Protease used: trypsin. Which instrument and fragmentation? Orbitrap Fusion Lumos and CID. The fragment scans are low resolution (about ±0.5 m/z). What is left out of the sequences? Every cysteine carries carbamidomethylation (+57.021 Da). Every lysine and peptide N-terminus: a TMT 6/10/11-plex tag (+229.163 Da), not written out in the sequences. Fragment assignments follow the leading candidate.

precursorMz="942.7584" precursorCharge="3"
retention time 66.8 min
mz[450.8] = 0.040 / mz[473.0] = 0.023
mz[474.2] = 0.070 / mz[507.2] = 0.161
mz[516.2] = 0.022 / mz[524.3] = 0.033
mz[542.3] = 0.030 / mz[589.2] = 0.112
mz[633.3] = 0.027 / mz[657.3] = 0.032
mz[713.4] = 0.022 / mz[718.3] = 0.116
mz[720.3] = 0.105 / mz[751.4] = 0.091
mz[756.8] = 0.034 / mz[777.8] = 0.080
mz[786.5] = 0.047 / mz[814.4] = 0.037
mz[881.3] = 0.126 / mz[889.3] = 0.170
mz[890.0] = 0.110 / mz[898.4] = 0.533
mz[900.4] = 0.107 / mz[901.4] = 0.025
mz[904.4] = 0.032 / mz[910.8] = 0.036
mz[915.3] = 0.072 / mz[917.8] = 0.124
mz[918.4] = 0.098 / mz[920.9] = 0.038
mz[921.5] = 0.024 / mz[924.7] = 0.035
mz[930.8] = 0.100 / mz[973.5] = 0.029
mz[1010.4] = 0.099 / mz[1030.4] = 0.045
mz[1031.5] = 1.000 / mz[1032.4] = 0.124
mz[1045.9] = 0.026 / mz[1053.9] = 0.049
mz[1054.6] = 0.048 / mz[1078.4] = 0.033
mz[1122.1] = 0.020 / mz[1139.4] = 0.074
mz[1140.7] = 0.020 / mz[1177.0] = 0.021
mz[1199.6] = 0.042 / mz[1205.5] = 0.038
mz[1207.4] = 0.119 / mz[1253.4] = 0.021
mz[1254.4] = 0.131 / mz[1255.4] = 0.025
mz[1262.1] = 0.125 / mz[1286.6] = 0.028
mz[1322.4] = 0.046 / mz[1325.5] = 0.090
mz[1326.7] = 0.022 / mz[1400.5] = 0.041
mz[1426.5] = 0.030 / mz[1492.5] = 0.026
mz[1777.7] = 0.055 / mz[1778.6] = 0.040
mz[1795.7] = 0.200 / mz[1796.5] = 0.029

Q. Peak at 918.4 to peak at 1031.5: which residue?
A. The match is leucine or isoleucine (L/I): gap 113.1, residue mass 113.1.

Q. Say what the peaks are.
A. 474.2 is y4, 589.2 is y5, 633.3 is b3, 718.3 is y6, 720.3 is b4, 751.4 is b12²⁺, 777.8 is b13-H2O²⁺, 814.4 is y14²⁺, 881.3 is y7, 889.3 is y16-H2O²⁺, 898.4 is y16²⁺, 900.4 is b6-H2O, 918.4 is b6, 973.5 is b16²⁺, 1010.4 is y8, 1031.5 is b7, 1032.4 is b7 iso1, 1053.9 is y19²⁺, 1139.4 is y9, 1177.0 is b19²⁺, 1199.6 is b9, 1205.5 is b20²⁺, 1254.4 is y10, 1255.4 is y10 iso1, 1262.1 is b21²⁺, 1286.6 is b10, 1325.5 is y11, 1400.5 is b11, 1426.5 is y12, 1777.7 is y16-H2O, 1778.6 is y16-H2O iso1, 1795.7 is y16, 1796.5 is y16 iso1

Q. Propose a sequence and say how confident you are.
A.
#1 ENCSPTIPASNTADEEYEDGIER, 99%

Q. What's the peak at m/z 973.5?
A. You are looking at b16²⁺ at m/z 973.5, which corresponds to the first 16 residues (ENCSPTIPASNTADEE), charge 2+.

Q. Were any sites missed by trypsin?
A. No missed cleavages.